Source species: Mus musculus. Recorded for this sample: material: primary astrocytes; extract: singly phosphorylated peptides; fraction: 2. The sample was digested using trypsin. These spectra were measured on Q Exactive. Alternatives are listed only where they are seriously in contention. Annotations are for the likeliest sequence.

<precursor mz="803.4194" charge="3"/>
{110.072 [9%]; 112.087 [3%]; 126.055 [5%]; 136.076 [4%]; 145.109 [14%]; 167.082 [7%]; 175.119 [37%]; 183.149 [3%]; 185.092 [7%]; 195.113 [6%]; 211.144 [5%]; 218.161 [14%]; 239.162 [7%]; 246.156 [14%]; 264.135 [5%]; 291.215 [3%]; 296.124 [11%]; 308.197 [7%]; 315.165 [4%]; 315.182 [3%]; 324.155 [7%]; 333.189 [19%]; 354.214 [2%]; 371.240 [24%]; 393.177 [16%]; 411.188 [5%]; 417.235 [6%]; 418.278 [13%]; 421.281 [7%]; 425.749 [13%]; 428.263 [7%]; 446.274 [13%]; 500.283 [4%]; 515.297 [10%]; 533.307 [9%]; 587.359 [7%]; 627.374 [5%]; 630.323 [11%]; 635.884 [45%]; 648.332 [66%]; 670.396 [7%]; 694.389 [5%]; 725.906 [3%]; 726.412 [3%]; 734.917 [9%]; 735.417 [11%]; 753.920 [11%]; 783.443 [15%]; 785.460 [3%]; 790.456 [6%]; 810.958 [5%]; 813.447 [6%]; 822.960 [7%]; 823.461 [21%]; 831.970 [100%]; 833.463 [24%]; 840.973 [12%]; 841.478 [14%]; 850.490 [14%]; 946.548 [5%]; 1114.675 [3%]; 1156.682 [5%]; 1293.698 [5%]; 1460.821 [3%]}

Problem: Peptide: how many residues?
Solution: Residues: 20.

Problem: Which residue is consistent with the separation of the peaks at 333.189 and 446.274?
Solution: Gap 113.085: leucine or isoleucine (L/I), residue mass 113.084.

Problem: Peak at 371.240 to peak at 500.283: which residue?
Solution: The step is 129.043; glutamate (E) has residue mass 129.043 and matches it.

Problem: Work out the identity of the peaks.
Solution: y1 175.119 | y3 371.240 | y4 500.283 | y7 850.490 | y7++ 425.749 | y10++ 587.359 | y11++ 635.884 | b1 246.156 | b2 333.189 | b3 446.274 | b4 533.307 | b5 648.332 | y3-NH3 354.214 | y7-NH3 833.463 | y7-NH3++ 417.235 | y8-NH3 946.548 | y10-NH3 1156.682 | y11-NH3++ 627.374 | y12-H3PO4++ 670.396 | y13-H3PO4++ 734.917 | y14-H3PO4++ 783.443 | y15-H3PO4++ 831.970 | b2-H2O 315.182 | b3-H2O 428.263 | b4-H2O 515.297 | b5-H2O 630.323 | a1 218.161 | a3 418.278 | int(PL-CO) 183.149 | int(PP) 195.113 | int(PL) 211.144 | int(PPL) 308.197 | int(PPE) 324.155 | int(PPLL) 421.281 | immonium R-NH3 112.087 | tag ion 145.109 | y13-H3PO4++ isotope 735.417

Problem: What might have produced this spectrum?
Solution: {"(+144.10)-TSISDPPES(+79.97)PPLLPPREPVR": "confident"}

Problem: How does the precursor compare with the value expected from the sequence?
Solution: By calculation the m/z is 803.4163, which means an error of +3.9 ppm.

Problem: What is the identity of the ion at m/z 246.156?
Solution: m/z 246.156 corresponds to b1, i.e. the first residue (T), charge 1+.

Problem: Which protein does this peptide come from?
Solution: Son of sevenless homolog 1 (Sos1, Q62245), residues 1188 to 1207.